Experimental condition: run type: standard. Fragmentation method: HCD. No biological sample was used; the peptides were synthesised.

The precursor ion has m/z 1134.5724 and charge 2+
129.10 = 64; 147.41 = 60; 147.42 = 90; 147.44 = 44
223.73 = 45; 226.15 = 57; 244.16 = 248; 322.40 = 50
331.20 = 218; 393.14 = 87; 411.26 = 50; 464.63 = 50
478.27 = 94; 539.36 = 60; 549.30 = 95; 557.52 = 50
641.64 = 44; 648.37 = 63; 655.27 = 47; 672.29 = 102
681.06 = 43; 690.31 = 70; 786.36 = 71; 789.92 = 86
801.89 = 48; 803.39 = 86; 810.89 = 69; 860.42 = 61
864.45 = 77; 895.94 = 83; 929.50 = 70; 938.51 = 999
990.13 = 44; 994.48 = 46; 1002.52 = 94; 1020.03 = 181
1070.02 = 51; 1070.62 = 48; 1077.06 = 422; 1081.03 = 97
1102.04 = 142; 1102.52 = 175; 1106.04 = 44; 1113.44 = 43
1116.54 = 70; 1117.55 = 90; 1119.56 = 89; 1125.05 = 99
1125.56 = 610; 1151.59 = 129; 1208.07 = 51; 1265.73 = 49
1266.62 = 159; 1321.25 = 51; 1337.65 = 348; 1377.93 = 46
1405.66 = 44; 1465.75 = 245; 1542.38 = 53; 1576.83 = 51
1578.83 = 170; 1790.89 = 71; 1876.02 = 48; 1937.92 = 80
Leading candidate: DNYPSILKADSSLSEVAFSPK, probability 0.99
Formula: C101H158N24O35; Neutral mass: 2267.130 Da; Stretches of unproven order: P4-I6, S11-L13, S14-E15, P20-K21
Fragment assignments: {"129.10": "y1-H2O", "226.15": "y2-H2O", "244.16": "y2", "331.20": "y3", "393.14": "b3", "411.26": "internal PSIL", "478.27": "y4", "539.36": "internal PSILK", "549.30": "y5", "648.37": "y6", "672.29": "b6-H2O", "690.31": "b6", "786.36": "b7-NH3", "789.92": "y15++", "801.89": "b15-H2O++", "803.39": "b7", "810.89": "b15++", "860.42": "b16++", "864.45": "y8", "895.94": "b17++", "929.50": "y18-H2O++", "938.51": "y18++", "1002.52": "b9", "1020.03": "y19++", "1077.06": "y20++", "1117.55": "b10", "1125.56": "p-H2O++", "1151.59": "y11", "1266.62": "y12", "1337.65": "y13", "1465.75": "y14", "1578.83": "y15", "1790.89": "b17", "1876.02": "y18"}